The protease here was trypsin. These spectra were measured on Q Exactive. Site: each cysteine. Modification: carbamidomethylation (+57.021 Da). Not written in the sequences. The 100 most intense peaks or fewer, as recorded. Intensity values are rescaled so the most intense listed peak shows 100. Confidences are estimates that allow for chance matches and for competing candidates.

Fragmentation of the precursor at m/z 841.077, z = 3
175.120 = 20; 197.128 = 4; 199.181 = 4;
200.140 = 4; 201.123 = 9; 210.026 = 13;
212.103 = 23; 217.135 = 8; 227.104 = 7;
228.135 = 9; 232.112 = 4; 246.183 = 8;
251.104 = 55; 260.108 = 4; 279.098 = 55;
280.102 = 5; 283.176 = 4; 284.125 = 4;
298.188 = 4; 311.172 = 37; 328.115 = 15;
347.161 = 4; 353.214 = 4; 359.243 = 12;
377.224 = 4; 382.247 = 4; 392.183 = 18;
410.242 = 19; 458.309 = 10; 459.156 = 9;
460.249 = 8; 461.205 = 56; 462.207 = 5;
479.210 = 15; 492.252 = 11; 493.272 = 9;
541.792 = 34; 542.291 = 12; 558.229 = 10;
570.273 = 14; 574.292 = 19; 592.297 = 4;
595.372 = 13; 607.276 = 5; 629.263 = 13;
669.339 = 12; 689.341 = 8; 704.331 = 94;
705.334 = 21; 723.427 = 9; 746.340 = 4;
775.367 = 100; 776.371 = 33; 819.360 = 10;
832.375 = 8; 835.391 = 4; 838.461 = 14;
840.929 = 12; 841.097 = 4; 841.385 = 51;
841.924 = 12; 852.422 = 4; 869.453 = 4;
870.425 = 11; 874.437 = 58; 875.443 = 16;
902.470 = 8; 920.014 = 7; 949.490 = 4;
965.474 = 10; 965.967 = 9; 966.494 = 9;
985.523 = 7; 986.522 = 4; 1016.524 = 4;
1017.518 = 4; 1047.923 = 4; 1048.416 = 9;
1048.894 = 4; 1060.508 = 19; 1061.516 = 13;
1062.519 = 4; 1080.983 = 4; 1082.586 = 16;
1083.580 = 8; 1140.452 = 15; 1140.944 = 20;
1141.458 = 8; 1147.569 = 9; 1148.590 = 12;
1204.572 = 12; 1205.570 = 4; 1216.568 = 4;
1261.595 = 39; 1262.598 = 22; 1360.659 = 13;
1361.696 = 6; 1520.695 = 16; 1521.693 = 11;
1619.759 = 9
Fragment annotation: 775.367 is y7, 704.331 is y6, 874.437 is y8, 461.205 is b4-H2O, 251.104 is a2, 279.098 is b2, 1261.595 is y12, 311.172 is internal PNV, 776.371 is y7+i, 212.103 is internal PN, 1262.598 is y12+i, 705.334 is y6+i, 410.242 is internal PNVV, 1060.508 is y9, 574.292 is b5-H2O, 392.183 is b3, 1520.695 is y14, 875.443 is y8+i, 328.115 is internal PDD, 479.210 is b4, 570.273 is internal PNVVC, 1061.516 is y9+i, 1360.659 is y13, 1204.572 is y11, 669.339 is internal PNVVCV, 492.252 is y4, 1521.693 is y14+i, 965.474 is y18^2, 459.156 is internal PDDM, 201.123 is internal LS, 1619.759 is y15, 965.967 is y18^2+i, 246.183 is y2, 902.470 is b8, 462.207 is b4-H2O+i, 280.102 is b2+i, 607.276 is y5, 1205.570 is y11+i, 1062.519 is y9+2i, 260.108 is internal VC, 835.391 is p-NH3^3, 284.125 is internal APD, 377.224 is y3, 592.297 is b5, 232.112 is internal VC-CO
Likeliest peptide: DYLSLPNVVCVGGSWVAPDDMVK
Assignment confidence: almost certain
Modified residues: only the fixed ones
Calculated mass: 2520.2029 Da
Intensity explained: 64%
Bond coverage: 17 of 22
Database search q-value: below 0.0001
Stretches of unproven order: D1-Y2, P6-V8, G13-S14, V22-K23